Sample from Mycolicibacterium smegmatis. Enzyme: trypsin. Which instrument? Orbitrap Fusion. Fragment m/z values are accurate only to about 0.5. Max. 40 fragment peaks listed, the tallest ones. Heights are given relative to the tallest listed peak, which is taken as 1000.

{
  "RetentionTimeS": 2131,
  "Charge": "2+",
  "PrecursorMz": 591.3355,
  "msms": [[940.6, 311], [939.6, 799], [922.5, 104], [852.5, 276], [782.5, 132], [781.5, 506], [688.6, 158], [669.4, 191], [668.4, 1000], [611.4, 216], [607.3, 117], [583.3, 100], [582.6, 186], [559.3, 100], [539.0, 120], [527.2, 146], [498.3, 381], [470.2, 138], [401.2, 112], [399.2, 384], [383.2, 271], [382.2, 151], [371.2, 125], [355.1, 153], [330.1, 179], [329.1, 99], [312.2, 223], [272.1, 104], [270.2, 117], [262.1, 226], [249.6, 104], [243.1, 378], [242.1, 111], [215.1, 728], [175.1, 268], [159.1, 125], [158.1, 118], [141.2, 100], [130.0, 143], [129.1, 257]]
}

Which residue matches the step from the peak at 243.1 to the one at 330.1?
For a gap of 87.0, the match is serine (S), with residue mass 87.0.

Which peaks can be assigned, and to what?
  175.1 y1
  262.1 y2
  399.2 y3
  498.3 y4
  611.4 y5
  668.4 y6
  781.5 y7
  852.5 y8
  939.6 y9
  243.1 b2
  330.1 b3
  401.2 b4
  158.1 y1-NH3
  922.5 y9-NH3
  312.2 b3-H2O
  383.2 b4-H2O
  215.1 a2
  382.2 y3-NH3 or y7-H2O++
  582.6 precursor-H2O++
  669.4 y6 iso1
  782.5 y7 iso1
  940.6 y9 iso1

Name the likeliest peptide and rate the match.
LESALGIVHSR
Est. probability: 0.99
Next best: n/a